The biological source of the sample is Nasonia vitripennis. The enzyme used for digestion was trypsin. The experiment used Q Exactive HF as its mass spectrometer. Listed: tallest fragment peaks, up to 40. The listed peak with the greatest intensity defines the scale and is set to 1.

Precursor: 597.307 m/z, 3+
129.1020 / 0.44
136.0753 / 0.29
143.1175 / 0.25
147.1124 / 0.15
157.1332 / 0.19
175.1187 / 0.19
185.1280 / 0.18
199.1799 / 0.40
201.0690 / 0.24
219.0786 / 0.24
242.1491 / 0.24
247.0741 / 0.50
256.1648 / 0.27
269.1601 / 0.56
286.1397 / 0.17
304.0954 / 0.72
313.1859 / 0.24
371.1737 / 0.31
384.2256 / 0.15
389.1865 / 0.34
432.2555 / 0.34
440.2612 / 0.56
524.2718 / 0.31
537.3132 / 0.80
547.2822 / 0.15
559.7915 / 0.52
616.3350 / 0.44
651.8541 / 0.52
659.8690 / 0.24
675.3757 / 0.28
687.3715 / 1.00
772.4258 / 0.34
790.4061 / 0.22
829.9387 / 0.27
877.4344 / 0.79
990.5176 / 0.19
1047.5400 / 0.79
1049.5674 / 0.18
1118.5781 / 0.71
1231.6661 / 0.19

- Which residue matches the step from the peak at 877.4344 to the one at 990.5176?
  For a gap of 113.0832, the match is leucine or isoleucine (L/I), with residue mass 113.0841.

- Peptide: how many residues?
  Peptide length = 18 residues.

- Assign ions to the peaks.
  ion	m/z
internal-IA-CO	157.1332
y1	175.1187
internal-IA	185.1280
a2	219.0786
internal-GIA	242.1491
b2	247.0741
internal-IAA	256.1648
internal-DGI	286.1397
b3	304.0954
internal-GIAA	313.1859
y4	432.2555
y10^2	524.2718
y5	547.2822
y11^2	559.7915
y12^2	616.3350
y13^2	651.8541
y6	675.3757
y14^2	687.3715
y16^2	772.4258
y7	790.4061
y17^2	829.9387
y8	877.4344
y9	990.5176
y10	1047.5400
y11	1118.5781
y12	1231.6661

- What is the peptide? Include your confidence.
  MDGIAALAGISDKDVASR [0.99]

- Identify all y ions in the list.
  y1, y4, y5, y6, y7, y8, y9, y10, y11, y12, y13, y14, y16 and y17.

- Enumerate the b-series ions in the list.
  b2 and b3.